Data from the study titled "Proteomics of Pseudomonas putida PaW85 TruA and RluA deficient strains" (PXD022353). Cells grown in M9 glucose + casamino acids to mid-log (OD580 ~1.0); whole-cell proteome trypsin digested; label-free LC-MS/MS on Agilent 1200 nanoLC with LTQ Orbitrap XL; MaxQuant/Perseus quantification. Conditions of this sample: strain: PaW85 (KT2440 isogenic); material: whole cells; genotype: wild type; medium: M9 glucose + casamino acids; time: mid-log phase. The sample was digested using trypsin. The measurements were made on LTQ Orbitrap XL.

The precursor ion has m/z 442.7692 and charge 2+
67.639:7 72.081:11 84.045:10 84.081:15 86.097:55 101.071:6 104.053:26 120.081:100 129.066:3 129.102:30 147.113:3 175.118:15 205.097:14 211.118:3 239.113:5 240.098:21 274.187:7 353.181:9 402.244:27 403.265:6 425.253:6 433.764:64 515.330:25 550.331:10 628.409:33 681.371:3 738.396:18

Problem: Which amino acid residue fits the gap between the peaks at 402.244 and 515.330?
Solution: For a gap of 113.086, the match is leucine or isoleucine (L/I), with residue mass 113.084.

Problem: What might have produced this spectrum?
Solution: QQLLQVR (99%)

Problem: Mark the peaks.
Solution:
immonium V: 72.08
immonium Q-17: 84.05
immonium L/I: 86.10
a1: 101.07
y1: 175.12
b2-18: 239.11
b2-17: 240.10
y2: 274.19
b3-17: 353.18
y3: 402.24
parent-18^2: 433.76
y4: 515.33
y5: 628.41

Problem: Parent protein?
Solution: Methyl-accepting chemotaxis protein McpS (mcpS, Q88E10), residues 177 to 183.

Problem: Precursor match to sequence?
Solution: theoretical_mz=442.7693; error=-0.1 ppm.